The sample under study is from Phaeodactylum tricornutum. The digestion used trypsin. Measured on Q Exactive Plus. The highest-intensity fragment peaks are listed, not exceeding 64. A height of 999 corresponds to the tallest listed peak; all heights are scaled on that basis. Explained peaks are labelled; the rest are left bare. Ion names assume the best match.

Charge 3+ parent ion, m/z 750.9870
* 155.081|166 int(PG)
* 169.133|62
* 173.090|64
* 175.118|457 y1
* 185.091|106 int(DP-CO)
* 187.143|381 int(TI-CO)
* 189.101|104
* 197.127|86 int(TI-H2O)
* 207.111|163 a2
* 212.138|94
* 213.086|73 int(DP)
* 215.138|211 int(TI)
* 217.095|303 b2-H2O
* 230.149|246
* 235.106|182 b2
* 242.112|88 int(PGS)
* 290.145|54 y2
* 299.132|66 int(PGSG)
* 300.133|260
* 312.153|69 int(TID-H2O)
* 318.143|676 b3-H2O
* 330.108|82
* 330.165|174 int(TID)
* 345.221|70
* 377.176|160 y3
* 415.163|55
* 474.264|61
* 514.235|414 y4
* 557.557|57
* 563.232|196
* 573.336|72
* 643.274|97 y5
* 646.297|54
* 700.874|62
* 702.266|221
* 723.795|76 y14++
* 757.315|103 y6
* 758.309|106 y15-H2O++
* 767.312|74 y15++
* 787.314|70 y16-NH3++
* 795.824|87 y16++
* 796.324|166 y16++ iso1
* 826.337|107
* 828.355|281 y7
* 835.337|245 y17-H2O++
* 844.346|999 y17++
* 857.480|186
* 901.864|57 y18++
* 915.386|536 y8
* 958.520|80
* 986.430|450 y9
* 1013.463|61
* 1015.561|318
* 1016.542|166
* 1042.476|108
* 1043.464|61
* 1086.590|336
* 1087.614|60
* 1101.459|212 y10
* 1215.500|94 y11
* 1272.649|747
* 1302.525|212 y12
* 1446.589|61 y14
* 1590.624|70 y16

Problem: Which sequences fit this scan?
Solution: FSTIDPGSGSSNDASANEHSDR 0.99
Probably co-isolated: TKGEAGTGNIVEAVR (2+), giving b2 230.15, y3 345.22, y4 474.26, y5 573.34, y8 857.48, y11 1086.59, y13 1272.65